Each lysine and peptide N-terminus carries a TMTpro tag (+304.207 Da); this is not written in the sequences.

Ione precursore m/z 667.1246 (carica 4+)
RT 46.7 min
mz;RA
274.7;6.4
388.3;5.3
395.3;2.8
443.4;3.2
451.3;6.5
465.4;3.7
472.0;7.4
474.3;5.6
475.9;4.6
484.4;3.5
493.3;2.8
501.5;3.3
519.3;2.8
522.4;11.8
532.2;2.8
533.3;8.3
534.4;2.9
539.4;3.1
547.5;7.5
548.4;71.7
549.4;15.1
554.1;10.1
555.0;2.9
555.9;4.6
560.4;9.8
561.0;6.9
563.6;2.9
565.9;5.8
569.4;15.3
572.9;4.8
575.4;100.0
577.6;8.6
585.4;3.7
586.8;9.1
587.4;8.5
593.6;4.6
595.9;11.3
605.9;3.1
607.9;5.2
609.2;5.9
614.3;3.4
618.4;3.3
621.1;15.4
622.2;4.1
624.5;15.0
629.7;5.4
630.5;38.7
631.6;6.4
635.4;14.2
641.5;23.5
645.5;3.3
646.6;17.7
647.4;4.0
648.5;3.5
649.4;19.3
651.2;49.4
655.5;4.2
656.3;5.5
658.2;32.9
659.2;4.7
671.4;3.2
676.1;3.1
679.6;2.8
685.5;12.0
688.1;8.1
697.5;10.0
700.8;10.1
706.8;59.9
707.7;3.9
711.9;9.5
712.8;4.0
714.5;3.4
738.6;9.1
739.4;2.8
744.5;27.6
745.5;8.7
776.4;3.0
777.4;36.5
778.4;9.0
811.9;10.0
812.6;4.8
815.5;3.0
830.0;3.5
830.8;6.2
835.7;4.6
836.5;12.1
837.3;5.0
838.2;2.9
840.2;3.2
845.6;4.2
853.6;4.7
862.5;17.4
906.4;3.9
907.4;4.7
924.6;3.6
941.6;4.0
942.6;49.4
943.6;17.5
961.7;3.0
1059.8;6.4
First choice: LDEDEHM(ox)TKPTPVPK
Posterior probability: 0.99
Modifications: oxidation on M7
Calculated mass: 2664.4614 Da
Matched intensity: 54%
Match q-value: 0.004
Measured neutral mass: 2664.469 Da
Residues the ladder does not order: L1-D2, E3-D4, P12-V13
Peak assignments: y1 (451.3) | b6^2 (522.4) | b2 (533.3) | b2 13C (534.4) | y2 (548.4) | y2 13C (549.4) | b9^3 (575.4) | b7-18^2 (586.8) | b7^2 (595.9) | y11^3 (630.5) | b11^3 (641.5) | b8^2 (646.6) | y7^2 (688.1) | b13^3 (706.8) | y13^3 (711.9) | y8^2 (738.6) | y4 (744.5) | y4 13C (745.5) | b4 (777.4) | b4 13C (778.4) | y9^2 (811.9) | y5 (845.6) | b9^2 (862.5) | b5 (906.4) | y6 (942.6) | y6 13C (943.6)

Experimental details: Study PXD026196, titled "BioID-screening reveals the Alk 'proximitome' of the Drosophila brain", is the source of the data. The specimen is from Drosophila melanogaster. Sample conditions: material: larval brain; extract: streptavidin pull-down of biotinylated proteins. Protease used: trypsin. Note that the data were acquired on Orbitrap Fusion Lumos with CID fragmentation. MS2 resolution: low (0.5 m/z tolerance).